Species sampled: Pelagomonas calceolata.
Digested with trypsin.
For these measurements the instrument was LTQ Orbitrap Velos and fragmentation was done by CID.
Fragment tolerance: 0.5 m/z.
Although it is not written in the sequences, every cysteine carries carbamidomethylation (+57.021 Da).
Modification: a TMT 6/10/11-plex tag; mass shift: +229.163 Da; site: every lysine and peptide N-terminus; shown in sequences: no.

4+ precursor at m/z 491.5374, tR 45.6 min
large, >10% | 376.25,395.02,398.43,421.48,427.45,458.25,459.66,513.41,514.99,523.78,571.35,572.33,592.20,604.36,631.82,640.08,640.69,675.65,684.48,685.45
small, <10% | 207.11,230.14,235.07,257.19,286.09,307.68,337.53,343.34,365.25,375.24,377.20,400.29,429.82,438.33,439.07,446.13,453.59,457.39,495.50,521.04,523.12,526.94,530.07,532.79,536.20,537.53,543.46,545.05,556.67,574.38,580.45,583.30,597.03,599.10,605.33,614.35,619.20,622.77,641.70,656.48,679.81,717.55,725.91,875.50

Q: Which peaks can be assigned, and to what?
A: 376.25 y1 +K, 513.41 y2 +H, 614.35 y3 +T, 875.50 y5 +FN, 523.78 y7 2+ +AV, 592.20 y8 2+ +H, 395.02 y8 3+, 640.69 y9 2+ +P, 427.45 y9 3+, 458.25 b2 +NN, 571.35 b3 +L, 684.48 b4 +L, 675.65 b10 2+, 725.91 b11 2+ +T, 631.82 y9-NH3 2+ or y9-H2O 2+, 377.20 y1 13C, 572.33 b3 13C, 685.45 b4 13C

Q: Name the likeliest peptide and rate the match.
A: NNLLPHAVFNTHK
Match confidence: 99%